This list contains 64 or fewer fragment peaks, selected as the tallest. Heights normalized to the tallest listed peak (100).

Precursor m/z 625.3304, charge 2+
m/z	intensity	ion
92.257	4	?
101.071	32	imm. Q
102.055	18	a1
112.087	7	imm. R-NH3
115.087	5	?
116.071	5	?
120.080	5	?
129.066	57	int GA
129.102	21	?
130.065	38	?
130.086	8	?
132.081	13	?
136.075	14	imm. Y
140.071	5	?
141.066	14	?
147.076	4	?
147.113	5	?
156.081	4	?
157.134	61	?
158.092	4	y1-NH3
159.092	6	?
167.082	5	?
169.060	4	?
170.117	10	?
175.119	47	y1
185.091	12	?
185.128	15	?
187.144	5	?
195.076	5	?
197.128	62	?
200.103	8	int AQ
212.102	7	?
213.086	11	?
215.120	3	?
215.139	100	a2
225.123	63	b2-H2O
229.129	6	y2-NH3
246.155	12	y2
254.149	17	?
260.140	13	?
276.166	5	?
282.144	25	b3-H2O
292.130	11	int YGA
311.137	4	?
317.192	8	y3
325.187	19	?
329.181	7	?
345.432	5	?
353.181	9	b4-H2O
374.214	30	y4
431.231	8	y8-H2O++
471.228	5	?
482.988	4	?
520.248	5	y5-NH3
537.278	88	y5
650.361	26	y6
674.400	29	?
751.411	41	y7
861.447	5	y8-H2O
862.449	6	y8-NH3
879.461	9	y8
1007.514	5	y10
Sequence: EIGAQTIYGAAR [0.99]
Modifications: none; Error: -0.0 ppm; Precursor neutral mass: 1248.646 Da; Stretches of unproven order: E1-I2, G3-A4

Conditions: Sample organism: Priestia megaterium NBRC 15308 = ATCC 14581. Sample details: strain: NBRC 15308 (ATCC 14581). Digest: trypsin. The data come from Q Exactive.